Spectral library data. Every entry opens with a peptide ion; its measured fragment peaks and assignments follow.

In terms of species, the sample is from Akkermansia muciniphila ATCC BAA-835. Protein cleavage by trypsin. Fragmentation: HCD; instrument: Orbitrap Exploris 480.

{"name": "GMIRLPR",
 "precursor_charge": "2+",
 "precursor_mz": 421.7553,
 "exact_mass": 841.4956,
 "ions": [[104.053, 32, "imm M"], [110.071, 104], [112.087, 57, "imm R-NH3"], [113.071, 221], [115.087, 51], [120.081, 35], [129.102, 183], [130.086, 24], [147.113, 39], [158.092, 33, "y1-NH3+"], [161.074, 210, "a2+"], [175.119, 185, "y1+"], [183.149, 23], [189.069, 95, "b2+"], [199.181, 617], [211.145, 25], [212.139, 33], [217.137, 44], [227.176, 144], [228.134, 59], [244.093, 39], [253.166, 59], [255.145, 69, "y2-NH3+"], [260.196, 117], [272.171, 115, "y2+"], [279.098, 32], [306.160, 52], [319.210, 84, "y5-NH3++"], [327.725, 43, "y5++"], [357.177, 249], [371.230, 51], [384.732, 68, "y6-NH3++"], [385.256, 141, "y3+"], [389.239, 62], [392.233, 29], [397.685, 28], [404.235, 53], [412.753, 39, "precursor-H2O++"], [413.242, 162, "precursor-NH3++"], [425.242, 26], [441.228, 27, "b4-NH3+"], [442.267, 35], [453.233, 30], [458.254, 112, "b4+"], [470.260, 123], [482.311, 25], [503.284, 149], [513.316, 161], [524.332, 340, "y4-NH3+"], [543.340, 51, "a5+"], [548.315, 23], [571.339, 119, "b5+"], [572.334, 31], [594.409, 42], [612.415, 27], [616.234, 27], [616.367, 1000], [616.496, 32], [637.414, 426, "y5-NH3+"], [641.399, 56], [668.391, 46, "b6+"], [685.415, 23], [686.401, 140], [729.452, 365]]}
How sure: 90%

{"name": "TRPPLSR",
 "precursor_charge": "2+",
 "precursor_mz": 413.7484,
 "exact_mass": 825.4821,
 "ions": [[102.055, 30], [110.071, 51], [112.087, 62, "imm R-NH3"], [113.071, 37], [115.087, 65], [116.070, 27], [120.079, 26], [129.102, 80], [138.066, 30], [157.133, 65], [158.092, 82, "y1-NH3+"], [175.119, 347, "y1+"], [183.148, 23, "internal PL-CO"], [185.164, 27], [197.103, 35], [199.108, 33], [201.123, 46, "internal LS"], [211.144, 34, "internal PL"], [213.160, 39], [214.131, 36], [223.119, 63], [229.131, 32], [241.129, 485, "b2-NH3+"], [245.125, 36, "y2-NH3+"], [253.166, 109], [257.162, 37], [258.156, 257, "b2+"], [259.137, 40], [270.191, 40], [285.174, 258, "y5++"], [303.178, 35], [321.207, 54], [341.229, 32], [348.712, 34], [355.209, 28, "b3+"], [357.226, 31, "y3-H2O+"], [363.225, 41, "y6++"], [375.198, 28], [391.737, 189], [396.241, 26], [404.751, 130], [405.247, 107], [457.251, 32], [472.290, 87, "y4+"], [486.304, 111], [504.239, 63], [509.310, 38], [513.315, 79], [523.374, 46], [537.351, 39, "a5+"], [542.304, 30], [551.363, 107], [552.311, 77, "y5-NH3+"], [557.341, 223], [560.309, 35], [565.347, 81, "b5+"], [569.340, 1000, "y5+"], [608.396, 31], [624.399, 60], [634.383, 45], [641.407, 71], [652.394, 101], [670.398, 83], [696.415, 55]]}
How sure: 98%